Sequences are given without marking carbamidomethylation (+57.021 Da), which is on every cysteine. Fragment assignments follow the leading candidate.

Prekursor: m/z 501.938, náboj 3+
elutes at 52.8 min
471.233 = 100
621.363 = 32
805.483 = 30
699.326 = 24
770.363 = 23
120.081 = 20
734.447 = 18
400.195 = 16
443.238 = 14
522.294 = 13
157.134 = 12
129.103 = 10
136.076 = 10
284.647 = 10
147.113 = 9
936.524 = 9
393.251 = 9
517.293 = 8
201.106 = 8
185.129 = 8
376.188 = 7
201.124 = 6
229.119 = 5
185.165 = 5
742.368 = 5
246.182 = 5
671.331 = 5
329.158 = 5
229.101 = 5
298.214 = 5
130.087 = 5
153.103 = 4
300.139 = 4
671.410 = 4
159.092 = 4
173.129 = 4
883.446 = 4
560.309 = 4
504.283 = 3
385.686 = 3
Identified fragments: b5+ (471.233), y5+ (621.363), y7+ (805.483), b7+ (699.326), b8+ (770.363), imm. F (120.081), y6+ (734.447), b4+ (400.195), a5+ (443.238), y4+ (522.294), int. AI-CO (157.134), y1-H2O+ (129.103), b6++ (284.647), y1+ (147.113), y8+ (936.524), y3+ (393.251), y9++ (517.293), int. PM-CO (201.106), int. AI (185.129), int. VEF (376.188), int. VE-CO (201.124), int. VE (229.119), a8+ (742.368), y2+ (246.182), a7+ (671.331), b3+ (329.158), int. PM (229.101), y1-NH3+ (130.087), int. APM (300.139), b9+ (883.446), y4-H2O+ (504.283), b8++ (385.686)
Proposed peptide: RGDAAPMAIVEFVK
Assignment confidence: almost certain, 99%
Theoretical neutral mass: 1502.7915 Da
Explained intensity: 92%
Bond coverage: 11 of 13
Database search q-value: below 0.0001
Residues the ladder does not order: R1-D3

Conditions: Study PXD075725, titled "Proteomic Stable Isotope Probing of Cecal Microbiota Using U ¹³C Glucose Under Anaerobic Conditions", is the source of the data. Experimental condition: organism: mouse cecal microbiota; treatment: 100% U-13C glucose labelling; medium: deoxygenated M9 medium with 0.3 g/L sodium thioglycolate; setting: anaerobic incubation. Proteins were subjected to digestion with trypsin. Peptides were fragmented with HCD and the spectra were recorded on Orbitrap Fusion Lumos.